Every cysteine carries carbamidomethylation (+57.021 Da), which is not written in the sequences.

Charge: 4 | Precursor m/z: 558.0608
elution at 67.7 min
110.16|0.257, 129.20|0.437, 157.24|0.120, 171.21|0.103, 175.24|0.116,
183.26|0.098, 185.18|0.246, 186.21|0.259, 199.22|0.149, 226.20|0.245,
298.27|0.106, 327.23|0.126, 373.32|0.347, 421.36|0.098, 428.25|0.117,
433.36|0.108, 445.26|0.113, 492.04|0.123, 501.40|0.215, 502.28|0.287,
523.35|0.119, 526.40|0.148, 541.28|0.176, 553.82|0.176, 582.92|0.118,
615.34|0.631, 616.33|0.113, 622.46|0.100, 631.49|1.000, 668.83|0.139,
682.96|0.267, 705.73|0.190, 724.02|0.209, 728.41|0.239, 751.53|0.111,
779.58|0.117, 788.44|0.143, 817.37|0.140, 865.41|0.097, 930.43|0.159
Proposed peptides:
- PQTTLLEGKPLADHLLEPTR [very strong]
Mods: none
Elemental formula: C99H165N27O31
Theoretical neutral mass: 2228.2165 Da
Mass error: -1.1 ppm
Intensity explained: 68%
Bonds covered: 14 of 19
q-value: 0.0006
Residues whose order the peaks leave open: P1-Q2, G8-K9, L11-D13, P18-T19
Peak assignments: {"110.16": "imm. H", "175.24": "y(1)", "226.20": "b(2)", "327.23": "b(3)", "373.32": "y(3)", "428.25": "b(4)", "433.36": "y(7)²⁺", "502.28": "y(4)", "523.35": "b(5)-H2O", "526.40": "y(9)²⁺ or y(14)³⁺", "541.28": "b(5)", "553.82": "prec-H2O⁴⁺", "582.92": "y(10)²⁺", "615.34": "y(5)", "616.33": "y(5) M+1", "622.46": "y(11)-H2O²⁺", "631.49": "y(11)²⁺", "668.83": "y(18)³⁺", "682.96": "b(13)²⁺", "724.02": "y(13)²⁺", "728.41": "y(6)", "751.53": "b(14)²⁺", "779.58": "y(14)-H2O²⁺", "788.44": "y(14)²⁺", "865.41": "y(7)"}

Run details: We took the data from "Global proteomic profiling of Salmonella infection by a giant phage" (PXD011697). Sampled organism(s): Salmonella phage SPN3US. The enzyme used for digestion was trypsin. Analysis was carried out on Orbitrap Fusion Lumos. The fragment scans are low resolution (about ±0.5 m/z).